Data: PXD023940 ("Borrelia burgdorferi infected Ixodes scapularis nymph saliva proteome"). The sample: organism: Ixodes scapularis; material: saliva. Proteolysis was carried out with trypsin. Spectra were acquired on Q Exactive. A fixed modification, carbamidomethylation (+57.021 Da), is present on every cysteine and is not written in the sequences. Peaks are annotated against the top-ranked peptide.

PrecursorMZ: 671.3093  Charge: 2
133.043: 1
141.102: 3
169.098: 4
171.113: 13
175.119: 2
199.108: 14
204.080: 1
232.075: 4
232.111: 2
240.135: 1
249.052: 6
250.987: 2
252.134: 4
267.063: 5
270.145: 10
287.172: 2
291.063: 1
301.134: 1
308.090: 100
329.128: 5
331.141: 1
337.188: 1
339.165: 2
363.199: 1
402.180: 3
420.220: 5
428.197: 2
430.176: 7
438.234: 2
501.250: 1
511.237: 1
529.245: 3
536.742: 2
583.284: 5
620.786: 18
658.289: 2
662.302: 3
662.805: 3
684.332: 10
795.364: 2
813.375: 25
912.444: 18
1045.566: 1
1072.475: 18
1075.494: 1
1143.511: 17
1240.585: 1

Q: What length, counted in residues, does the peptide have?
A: Peptide length = 12 residues.

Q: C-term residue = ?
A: R, that is, arginine.

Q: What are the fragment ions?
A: y1 = 175.119, y3 = 363.199, y4 = 420.220, y5 = 583.284, y6 = 684.332, y7 = 813.375, y8 = 912.444, y9 = 1072.475, y9++ = 536.742, y10 = 1143.511, y11++ = 620.786, b2 = 199.108, b3 = 270.145, b4 = 430.176, b5 = 529.245, b6 = 658.289, y7-H2O = 795.364, b3-H2O = 252.134, b5-H2O = 511.237, a2 = 171.113, a4 = 402.180, a5 = 501.250, prec-H2O++ = 662.302, int PA-CO = 141.102, int PA = 169.098, int AC-CO = 204.080, int AC = 232.075, int PAC = 329.128, int ACV = 331.141, int PACV = 428.197, imm(C(cam)) = 133.043, prec-H2O++ M+1 = 662.805

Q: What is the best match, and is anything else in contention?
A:
1. TPACVETYGSTR | very high, 99%

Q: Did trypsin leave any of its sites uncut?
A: It has none.

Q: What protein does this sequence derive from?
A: Putative extracellular matrix protein slit (A0A4D5S0L0, Ixodes scapularis), residues 19 to 30; the same sequence is also encoded elsewhere (other genes: 1).